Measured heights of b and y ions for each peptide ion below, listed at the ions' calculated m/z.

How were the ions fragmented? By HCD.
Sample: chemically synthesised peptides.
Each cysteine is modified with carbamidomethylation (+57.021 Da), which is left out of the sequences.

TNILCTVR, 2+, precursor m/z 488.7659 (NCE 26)
175.119, 0.05 (y1)
216.098, 0.88 (b2)
274.187, 0.03 (y2)
324.679, 0.02 (y5++)
329.182, 0.25 (b3)
375.235, 0.10 (y3)
381.221, 0.03 (y6++)
438.242, 0.01 (y7++)
442.266, 0.03 (b4)
535.266, 0.83 (y4)
648.350, 1.00 (y5)
761.434, 0.63 (y6)
875.477, 0.05 (y7)

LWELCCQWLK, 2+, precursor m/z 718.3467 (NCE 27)
147.113, 0.11 (y1)
260.197, 0.08 (y2)
300.171, 0.59 (b2)
429.213, 0.27 (b3)
446.276, 0.08 (y3)
447.702, 0.02 (y6++)
504.244, 0.02 (y7++)
542.297, 0.04 (b4)
568.765, 0.01 (y8++)
574.335, 0.04 (y4)
661.805, 0.17 (y9++)
702.328, 0.01 (b5)
734.365, 0.15 (y5)
894.396, 0.42 (y6)
990.417, 0.05 (b7)
1007.480, 0.51 (y7)
1136.523, 1.00 (y8)
1176.496, 0.03 (b8)
1289.581, 0.02 (b9)
1322.602, 0.06 (y9)

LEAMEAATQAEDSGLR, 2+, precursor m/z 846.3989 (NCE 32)
175.119, 0.16 (y1)
243.134, 0.66 (b2)
314.171, 0.79 (b3)
432.257, 0.46 (y4)
445.212, 0.05 (b4)
547.283, 0.17 (y5)
574.254, 0.05 (b5)
645.291, 0.06 (b6)
676.326, 0.24 (y6)
747.363, 0.45 (y7)
875.422, 0.37 (y8)
976.469, 0.90 (y9)
1047.506, 0.96 (y10)
1118.544, 1.00 (y11)
1247.586, 0.62 (y12)
1378.627, 0.21 (y13)
1449.664, 0.22 (y14)

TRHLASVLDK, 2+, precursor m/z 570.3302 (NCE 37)
147.113, 0.94 (y1)
258.156, 0.12 (b2)
262.140, 1.00 (y2)
290.172, 0.21 (b5++)
333.688, 0.54 (b6++)
375.224, 0.37 (y3)
383.222, 0.13 (b7++)
395.215, 0.15 (b3)
439.764, 0.34 (b8++)
474.292, 0.06 (y4)
497.277, 0.04 (b9++)
508.299, 0.27 (b4)
561.324, 0.16 (y5)
579.336, 0.27 (b5)
632.361, 0.10 (y6)
666.368, 0.49 (b6)
745.445, 0.04 (y7)
765.437, 0.78 (b7)
878.521, 0.40 (b8)
882.504, 0.10 (y8)
993.548, 0.52 (b9)

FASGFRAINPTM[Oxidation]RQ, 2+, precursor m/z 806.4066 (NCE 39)
147.076, 0.31 (y1)
219.113, 0.58 (b2)
303.178, 0.20 (y2)
306.145, 0.12 (b3)
363.166, 0.10 (b4)
369.190, 0.13 (b7++)
473.742, 0.04 (y8++)
482.754, 0.06 (b9++)
510.235, 0.04 (b5)
531.280, 0.02 (b10++)
648.313, 0.09 (y5)
666.336, 0.31 (b6)
733.372, 0.04 (b13++)
737.373, 0.15 (b7)
762.356, 0.06 (y6)
850.457, 0.25 (b8)
946.477, 0.07 (y8)
964.500, 1.00 (b9)
1061.553, 0.03 (b10)
1162.600, 0.14 (b11)

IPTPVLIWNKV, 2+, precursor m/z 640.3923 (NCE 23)
118.086, 0.13 (y1)
211.144, 0.24 (b2)
246.181, 0.12 (y2)
312.192, 0.47 (b3)
484.800, 0.29 (y8++)
508.313, 0.12 (b5)
535.324, 0.29 (y9++)
546.303, 0.29 (y4)
583.850, 1.00 (y10++)
621.397, 0.29 (b6)
659.388, 0.13 (y5)
734.481, 0.35 (b7)
920.560, 0.16 (b8)
968.593, 0.88 (y8)
1034.603, 0.22 (b9)
1069.641, 0.45 (y9)
1166.693, 0.12 (y10)

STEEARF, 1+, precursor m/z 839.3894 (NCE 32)
318.130, 0.18 (b3)
322.187, 0.08 (y2)
393.224, 1.00 (y3)
447.172, 0.46 (b4)
518.209, 0.18 (b5)
522.267, 0.41 (y4)
674.310, 0.54 (b6)

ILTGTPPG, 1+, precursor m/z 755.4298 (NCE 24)
173.092, 0.01 (y2)
270.145, 1.00 (y3)
371.193, 0.02 (y4)
486.292, 0.07 (b5)
529.262, 0.03 (y6)
583.345, 0.03 (b6)

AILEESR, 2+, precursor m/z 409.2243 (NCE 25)
185.128, 0.24 (b2)
262.151, 0.07 (y2)
298.213, 0.02 (b3)
317.164, 0.11 (y5++)
373.706, 0.02 (y6++)
391.194, 0.12 (y3)
520.236, 0.30 (y4)
633.320, 1.00 (y5)
746.404, 0.01 (y6)

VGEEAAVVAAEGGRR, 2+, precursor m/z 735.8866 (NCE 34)
157.097, 0.31 (b2)
175.119, 1.00 (y1)
286.140, 0.48 (b3)
331.220, 0.05 (y2)
358.694, 0.04 (y7++)
388.242, 0.02 (y3)
408.228, 0.14 (y8++)
415.182, 0.35 (b4)
445.263, 0.57 (y4)
457.762, 0.17 (y9++)
486.219, 0.28 (b5)
493.281, 0.23 (y10++)
528.799, 0.83 (y11++)
557.257, 0.87 (b6)
574.306, 0.14 (y5)
593.320, 0.80 (y12++)
645.343, 0.32 (y6)
648.831, 0.07 (b14++)
656.325, 0.51 (b7)
657.842, 0.28 (y13++)
686.352, 0.64 (y14++)
716.380, 0.73 (y7)
755.393, 0.28 (b8)
815.448, 0.77 (y8)
826.430, 0.05 (b9)
914.517, 0.39 (y9)
985.554, 0.38 (y10)
1056.591, 0.21 (y11)
1185.633, 0.07 (y12)
1296.654, 0.23 (b14)
1314.676, 0.35 (y13)
1371.698, 0.04 (y14)

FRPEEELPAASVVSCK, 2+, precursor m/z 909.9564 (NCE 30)
147.113, 0.14 (y1)
304.177, 0.28 (b2)
307.143, 0.66 (y2)
394.175, 1.00 (y3)
493.244, 0.43 (y4)
499.751, 0.05 (b8++)
535.269, 0.05 (b9++)
570.788, 0.22 (b10++)
592.312, 0.11 (y5)
614.304, 0.17 (b11++)
659.315, 0.05 (b5)
679.344, 0.25 (y6)
750.381, 0.13 (y7)
758.372, 0.05 (y14++)
788.357, 0.22 (b6)
821.419, 0.04 (y8)
901.441, 0.94 (b7)
918.471, 0.51 (y9)
1031.555, 0.04 (y10)
1069.531, 0.16 (b9)
1140.568, 0.27 (b10)
1227.600, 0.24 (b11)
1326.669, 0.38 (b12)
1425.737, 0.39 (b13)
1512.769, 0.13 (b14)
1515.736, 0.14 (y14)

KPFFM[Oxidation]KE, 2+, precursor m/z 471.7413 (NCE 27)
148.060, 0.19 (y1)
226.155, 0.16 (b2)
276.155, 0.13 (y2)
334.167, 0.02 (b5++)
373.223, 0.08 (b3)
398.215, 0.09 (b6++)
407.694, 0.39 (y6++)
423.191, 0.11 (y3)
520.292, 0.08 (b4)
570.259, 0.15 (y4)
667.327, 0.32 (b5)
717.328, 0.29 (y5)
795.422, 0.12 (b6)
814.380, 1.00 (y6)